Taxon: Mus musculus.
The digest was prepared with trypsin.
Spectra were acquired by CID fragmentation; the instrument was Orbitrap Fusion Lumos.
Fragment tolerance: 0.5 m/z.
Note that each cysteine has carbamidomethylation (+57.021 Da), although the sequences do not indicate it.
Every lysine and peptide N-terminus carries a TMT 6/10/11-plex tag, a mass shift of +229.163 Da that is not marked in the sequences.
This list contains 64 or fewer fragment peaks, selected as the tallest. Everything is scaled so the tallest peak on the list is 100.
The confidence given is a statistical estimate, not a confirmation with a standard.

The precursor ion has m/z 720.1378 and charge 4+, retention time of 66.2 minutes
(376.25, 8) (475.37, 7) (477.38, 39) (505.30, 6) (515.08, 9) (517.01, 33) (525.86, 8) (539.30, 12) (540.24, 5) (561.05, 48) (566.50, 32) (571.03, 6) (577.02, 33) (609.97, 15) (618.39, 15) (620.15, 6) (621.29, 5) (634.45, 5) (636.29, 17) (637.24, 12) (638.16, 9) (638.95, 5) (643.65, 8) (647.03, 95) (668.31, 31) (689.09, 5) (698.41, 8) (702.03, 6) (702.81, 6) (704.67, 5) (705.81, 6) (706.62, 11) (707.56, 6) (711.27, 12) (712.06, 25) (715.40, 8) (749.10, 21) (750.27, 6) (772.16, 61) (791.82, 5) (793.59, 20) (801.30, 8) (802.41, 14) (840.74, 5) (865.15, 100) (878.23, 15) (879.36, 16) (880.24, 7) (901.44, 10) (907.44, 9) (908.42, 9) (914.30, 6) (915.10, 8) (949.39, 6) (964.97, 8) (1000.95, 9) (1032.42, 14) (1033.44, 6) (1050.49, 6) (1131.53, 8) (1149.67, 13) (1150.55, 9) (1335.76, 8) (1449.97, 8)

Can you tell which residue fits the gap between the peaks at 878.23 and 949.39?
The gap amounts to 71.16; the matching residue is alanine (A) at residue mass 71.04.

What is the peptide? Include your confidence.
- ENYLEATVWIHGDKEEEK, confident

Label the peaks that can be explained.
376.25: y(1); 505.30: y(2); 515.08: y(9)(3+); 525.86: b(7)(2+); 561.05: y(5)(2+); 577.02: y(10)(3+); 609.97: y(11)(3+); 618.39: y(6)(2+) or b(3)-H2O; 634.45: y(3); 636.29: b(3); 643.65: y(12)(3+); 647.03: y(7)(2+); 668.31: b(9)(2+); 749.10: b(4) or b(15)(3+); 772.16: y(9)(2+); 793.59: b(11)(2+); 802.41: y(16)(3+); 865.15: y(10)(2+); 878.23: b(5); 879.36: b(13)(2+); 914.30: y(11)(2+); 949.39: b(6); 964.97: y(12)(2+); 1000.95: y(13)(2+); 1032.42: b(7)-H2O; 1050.49: b(7); 1131.53: b(8)-H2O; 1149.67: b(8); 1150.55: b(8) 13C; 1335.76: b(9)

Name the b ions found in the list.
b3, b5, b6, b7, b8, b9, b11 and b13.